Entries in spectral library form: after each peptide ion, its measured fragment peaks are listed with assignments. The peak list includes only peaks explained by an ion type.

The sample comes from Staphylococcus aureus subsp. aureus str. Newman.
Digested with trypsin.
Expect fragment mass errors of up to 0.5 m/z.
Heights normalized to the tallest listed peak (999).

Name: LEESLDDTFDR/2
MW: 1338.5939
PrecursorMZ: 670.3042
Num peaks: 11
243.18 212 b(2)
372.35 101 b(3)
437.26 146 y(3)
538.28 211 y(4)
554.39 111 b(5)-H2O
653.34 658 y(5)
661.16 993 precursor-H2O(2+)
768.45 999 y(6)
881.45 281 y(7)
968.54 671 y(8)
1097.57 771 y(9)
Probability: 99%